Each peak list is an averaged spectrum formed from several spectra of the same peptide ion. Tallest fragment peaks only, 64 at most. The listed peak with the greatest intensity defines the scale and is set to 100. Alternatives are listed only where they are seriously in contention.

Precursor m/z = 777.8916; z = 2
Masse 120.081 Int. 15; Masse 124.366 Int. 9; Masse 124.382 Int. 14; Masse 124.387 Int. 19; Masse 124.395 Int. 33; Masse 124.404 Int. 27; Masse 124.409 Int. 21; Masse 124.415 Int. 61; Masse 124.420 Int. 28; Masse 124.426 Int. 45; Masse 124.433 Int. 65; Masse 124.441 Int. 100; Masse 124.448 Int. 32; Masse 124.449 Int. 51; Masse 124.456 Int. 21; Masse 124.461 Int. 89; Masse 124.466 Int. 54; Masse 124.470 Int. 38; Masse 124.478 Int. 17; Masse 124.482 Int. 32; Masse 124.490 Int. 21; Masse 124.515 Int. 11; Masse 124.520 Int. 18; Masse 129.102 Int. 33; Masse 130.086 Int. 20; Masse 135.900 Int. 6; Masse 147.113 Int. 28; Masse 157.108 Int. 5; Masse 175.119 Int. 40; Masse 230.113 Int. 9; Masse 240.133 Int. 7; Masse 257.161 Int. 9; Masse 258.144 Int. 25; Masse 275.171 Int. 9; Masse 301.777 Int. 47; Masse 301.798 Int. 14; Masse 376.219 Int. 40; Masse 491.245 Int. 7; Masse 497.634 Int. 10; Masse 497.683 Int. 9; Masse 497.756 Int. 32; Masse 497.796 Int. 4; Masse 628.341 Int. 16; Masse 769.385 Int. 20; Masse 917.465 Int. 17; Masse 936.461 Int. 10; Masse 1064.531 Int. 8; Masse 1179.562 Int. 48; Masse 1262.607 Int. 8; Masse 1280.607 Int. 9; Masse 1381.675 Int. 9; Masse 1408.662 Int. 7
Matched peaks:
m/z 147.11: y(1)
m/z 275.17: y(2)
m/z 376.22: y(3)
m/z 491.25: y(4)
m/z 628.34: b(6)
m/z 917.47: b(9)
m/z 1064.53: b(10)
m/z 1179.56: b(11)
m/z 1280.61: b(12)
m/z 1408.66: b(13)
m/z 129.10: y(1)-H2O
m/z 130.09: y(1)-NH3
m/z 257.16: y(2)-H2O
m/z 258.14: y(2)-NH3
m/z 1262.61: b(12)-H2O
m/z 120.08: immonium F
Peptide call: RVGSVETSTFDTQK
Estimated confidence: 0.90
PTMs: none | Molecular formula: C65H107N19O25 | Explained intensity: 23% | Protein: Intermembrane transport protein PqiB (pqiB, P43671) | Location: 182-195 | Species: Escherichia coli | Order taken from the database: R1-E6, T7-T9

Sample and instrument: The specimen is from Escherichia coli. How were the ions fragmented? By HCD.